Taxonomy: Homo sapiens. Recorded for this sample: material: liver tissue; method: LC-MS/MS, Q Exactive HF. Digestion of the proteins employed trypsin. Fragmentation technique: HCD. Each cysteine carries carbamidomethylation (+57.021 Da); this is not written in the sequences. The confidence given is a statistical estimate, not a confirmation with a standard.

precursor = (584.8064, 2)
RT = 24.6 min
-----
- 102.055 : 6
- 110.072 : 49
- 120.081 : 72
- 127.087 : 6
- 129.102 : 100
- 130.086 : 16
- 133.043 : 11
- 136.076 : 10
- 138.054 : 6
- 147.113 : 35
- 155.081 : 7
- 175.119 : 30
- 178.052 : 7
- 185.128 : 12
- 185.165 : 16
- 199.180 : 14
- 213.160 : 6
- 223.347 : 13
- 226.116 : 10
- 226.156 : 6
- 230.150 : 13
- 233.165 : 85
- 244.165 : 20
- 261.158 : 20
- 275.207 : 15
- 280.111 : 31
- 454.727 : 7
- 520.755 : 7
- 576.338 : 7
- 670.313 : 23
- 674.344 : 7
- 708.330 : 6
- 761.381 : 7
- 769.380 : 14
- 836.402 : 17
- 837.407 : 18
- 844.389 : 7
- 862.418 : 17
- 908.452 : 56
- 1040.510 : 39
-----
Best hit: FIATCSVDKK
Reliability: high
Modifications: only the fixed ones
Elemental formula: C51H85N13O16S
Error: +2.1 ppm
Explained intensity: 52%
Backbone bonds with an ion: 5 of 9
From protein: Apoptotic protease-activating factor 1 (APAF1, O14727)
Measured neutral mass: 1167.598 Da
Residues whose order the peaks leave open: F1-I2, T4-C5, S6-D8
Peak identities:
129.10: y1-H2O
233.17: a2
120.08: imm. F
908.45: y8
147.11: y1
261.16: b2
837.41: y7
130.09: y1-NH3
275.21: y2
133.04: imm. C(cam)
576.34: y5
454.73: y8^2